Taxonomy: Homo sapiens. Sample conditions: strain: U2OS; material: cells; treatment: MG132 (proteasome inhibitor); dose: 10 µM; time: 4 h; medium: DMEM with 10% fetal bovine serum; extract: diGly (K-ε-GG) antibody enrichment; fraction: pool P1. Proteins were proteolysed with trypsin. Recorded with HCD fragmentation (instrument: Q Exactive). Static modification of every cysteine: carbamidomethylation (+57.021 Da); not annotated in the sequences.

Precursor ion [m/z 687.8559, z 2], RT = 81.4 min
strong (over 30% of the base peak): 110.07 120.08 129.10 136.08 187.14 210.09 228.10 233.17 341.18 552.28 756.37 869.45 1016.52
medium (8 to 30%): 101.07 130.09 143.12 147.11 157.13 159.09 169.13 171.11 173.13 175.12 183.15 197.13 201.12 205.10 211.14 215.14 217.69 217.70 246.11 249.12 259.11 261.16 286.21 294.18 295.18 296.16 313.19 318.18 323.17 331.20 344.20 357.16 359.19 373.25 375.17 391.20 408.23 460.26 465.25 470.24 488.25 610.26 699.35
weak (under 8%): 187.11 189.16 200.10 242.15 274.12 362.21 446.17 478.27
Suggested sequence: GSTIFLGFSGNFK
Match probability: 99%
Explained intensity: 66%
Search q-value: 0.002
From protein: Cell surface hyaluronidase CEMIP2 (CEMIP2, Q9UHN6)
Location: 1319-1331
Observed mass: 1373.697 Da
Order not fixed by the main ion series: G1-T3
Peak labels: [(228.10, "b3-H2O"), (756.37, "y7"), (120.08, "immonium F"), (1016.52, "y9"), (869.45, "y8"), (552.28, "y5"), (129.10, "y1-H2O"), (187.14, "int(TI-CO)"), (233.17, "int(IF-CO)"), (341.18, "b4-H2O"), (261.16, "int(IF)"), (246.11, "b3"), (147.11, "y1"), (465.25, "y4"), (143.12, "int(LG-CO)"), (294.18, "y2"), (699.35, "y6"), (215.14, "int(TI)"), (130.09, "y1-NH3"), (197.13, "int(TI-H2O)"), (331.20, "a4"), (318.18, "int(FLG)"), (408.23, "y3"), (344.20, "int(TIF-H2O)"), (171.11, "int(LG)"), (488.25, "b5-H2O"), (259.11, "int(SGN)"), (359.19, "b4"), (391.20, "y3-NH3"), (205.10, "int(GF)"), (362.21, "int(TIF)")]